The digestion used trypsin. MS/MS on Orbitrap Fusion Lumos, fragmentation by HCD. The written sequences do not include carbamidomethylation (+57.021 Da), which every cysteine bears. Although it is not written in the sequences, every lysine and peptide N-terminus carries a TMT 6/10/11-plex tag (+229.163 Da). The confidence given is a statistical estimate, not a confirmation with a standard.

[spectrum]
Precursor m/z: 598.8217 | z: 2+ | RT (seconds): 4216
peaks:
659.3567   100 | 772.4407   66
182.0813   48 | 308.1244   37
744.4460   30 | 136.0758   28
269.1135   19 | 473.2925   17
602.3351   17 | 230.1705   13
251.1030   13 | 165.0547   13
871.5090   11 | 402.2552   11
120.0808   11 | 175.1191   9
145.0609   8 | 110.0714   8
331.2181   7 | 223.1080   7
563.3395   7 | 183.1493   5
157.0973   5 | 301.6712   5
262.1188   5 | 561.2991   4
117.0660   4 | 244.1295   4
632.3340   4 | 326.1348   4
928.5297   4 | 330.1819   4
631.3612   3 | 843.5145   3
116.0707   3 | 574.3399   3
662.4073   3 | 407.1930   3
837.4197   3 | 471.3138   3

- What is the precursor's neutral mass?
  A neutral mass of 1195.629 Da follows from (m/z − 1.00728) × 2.

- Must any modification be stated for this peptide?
  Nope.

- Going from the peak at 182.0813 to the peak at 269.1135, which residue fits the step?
  Spacing 87.0322 -> serine (S), residue mass 87.0320.

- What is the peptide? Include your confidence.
  TAAEGLVGSY (very strong, 99%)

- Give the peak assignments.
  117.0660 is GS-28 internal; 136.0758 is imm. Y; 145.0609 is GS internal; 157.0973 is VG internal; 182.0813 is y1; 230.1705 is cleaved tag; 244.1295 is VGS internal; 251.1030 is y2-18; 269.1135 is y2; 308.1244 is y3-18; 326.1348 is y3; 331.2181 is b1; 402.2552 is b2; 407.1930 is y4-18; 473.2925 is b3; 574.3399 is a4; 602.3351 is b4; 631.3612 is a5; 659.3567 is b5; 744.4460 is a6; 772.4407 is b6; 843.5145 is a7; 871.5090 is b7; 928.5297 is b8

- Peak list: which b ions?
  b1, b2, b3, b4, b5, b6, b7 and b8.